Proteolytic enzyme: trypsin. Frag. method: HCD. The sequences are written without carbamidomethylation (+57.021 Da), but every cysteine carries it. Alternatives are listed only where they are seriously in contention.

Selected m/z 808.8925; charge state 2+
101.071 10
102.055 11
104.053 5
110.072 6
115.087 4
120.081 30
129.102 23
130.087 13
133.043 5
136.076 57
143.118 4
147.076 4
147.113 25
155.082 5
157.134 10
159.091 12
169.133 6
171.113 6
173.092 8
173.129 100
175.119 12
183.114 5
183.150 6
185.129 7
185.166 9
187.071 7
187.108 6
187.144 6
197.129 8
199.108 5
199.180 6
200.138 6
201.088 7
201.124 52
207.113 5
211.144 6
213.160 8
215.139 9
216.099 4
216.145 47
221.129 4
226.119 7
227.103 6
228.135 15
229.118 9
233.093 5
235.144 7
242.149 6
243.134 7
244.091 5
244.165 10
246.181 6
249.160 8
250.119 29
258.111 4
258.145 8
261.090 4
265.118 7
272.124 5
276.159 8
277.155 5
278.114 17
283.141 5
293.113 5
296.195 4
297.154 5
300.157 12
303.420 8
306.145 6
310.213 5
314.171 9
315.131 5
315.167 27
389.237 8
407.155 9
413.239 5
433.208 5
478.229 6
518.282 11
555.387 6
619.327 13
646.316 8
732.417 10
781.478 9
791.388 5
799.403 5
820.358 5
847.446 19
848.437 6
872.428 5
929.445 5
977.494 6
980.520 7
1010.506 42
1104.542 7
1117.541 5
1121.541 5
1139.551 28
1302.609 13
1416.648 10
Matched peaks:
mz,ion
147.113,y1 +K
276.159,y2 +E
389.237,y3 +L
518.282,y4 +E
619.327,y5 +T
732.417,y6 +L
847.446,y7 +D
1010.506,y8 +Y
1139.551,y9 +E
1302.609,y10 +Y
1416.648,y11 +N
201.124,b2 +SL
315.167,b3 +N
478.229,b4 +Y
129.102,y1-H2O
130.087,y1-NH3
258.145,y2-H2O
1121.541,y9-H2O
183.114,b2-H2O
297.154,b3-H2O
173.129,a2
187.144,internal LT-CO
197.129,internal LT-H2O
200.138,internal LN-CO
215.139,internal LT
228.135,internal LN
229.118,internal DL
243.134,internal EL
250.119,internal NY-CO
265.118,internal YE-CO
278.114,internal NY
293.113,internal YE
407.155,internal NYE
102.055,imm. E
136.076,imm. Y
Possible identities:
1. SLNYEYDLTELEK - 99%
Modified residues: none
Elemental formula: C72H109N15O27
Calculated monoisotopic mass: 1615.7617 Da
Backbone bonds with an ion: 11 of 12
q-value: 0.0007
Measured neutral mass: 1615.770 Da